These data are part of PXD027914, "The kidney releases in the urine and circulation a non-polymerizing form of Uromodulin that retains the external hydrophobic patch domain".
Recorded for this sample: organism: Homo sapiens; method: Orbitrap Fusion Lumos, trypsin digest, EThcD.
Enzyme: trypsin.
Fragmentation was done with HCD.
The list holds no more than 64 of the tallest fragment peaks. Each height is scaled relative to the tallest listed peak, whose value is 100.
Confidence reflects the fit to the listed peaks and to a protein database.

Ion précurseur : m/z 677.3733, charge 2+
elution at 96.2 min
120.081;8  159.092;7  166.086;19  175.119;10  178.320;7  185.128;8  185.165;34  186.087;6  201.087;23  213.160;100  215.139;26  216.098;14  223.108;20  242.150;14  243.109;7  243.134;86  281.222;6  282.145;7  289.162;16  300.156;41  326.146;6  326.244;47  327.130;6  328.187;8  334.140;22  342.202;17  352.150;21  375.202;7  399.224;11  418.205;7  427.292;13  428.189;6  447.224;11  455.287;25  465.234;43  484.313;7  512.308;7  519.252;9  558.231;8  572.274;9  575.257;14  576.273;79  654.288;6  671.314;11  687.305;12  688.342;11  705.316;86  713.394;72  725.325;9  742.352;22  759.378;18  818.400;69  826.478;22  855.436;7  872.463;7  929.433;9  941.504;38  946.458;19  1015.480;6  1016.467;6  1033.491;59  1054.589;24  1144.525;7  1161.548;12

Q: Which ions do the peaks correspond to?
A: 175.119 y(1); 375.202 y(3); 713.394 y(7); 826.478 y(8); 941.504 y(9); 1054.589 y(10); 201.087 b(2); 300.156 b(3); 282.145 b(3)-H2O

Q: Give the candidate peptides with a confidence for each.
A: EAVIDLPAGLAER
Estimated confidence: 0.99
Lower-ranked matches: none
Another precursor seems to contribute: ANQNFLALQSQLEGTENR (3+, m/z 678.34): 186.087 b(2); 289.162 y(2); 418.205 y(3); 428.189 b(4); 519.252 y(4); 575.257 b(5); 576.273 y(5); 688.342 b(6); 705.316 y(6); 759.378 b(7); 818.400 y(7); 872.463 b(8); 946.458 y(8); 1033.491 y(9); 1161.548 y(10)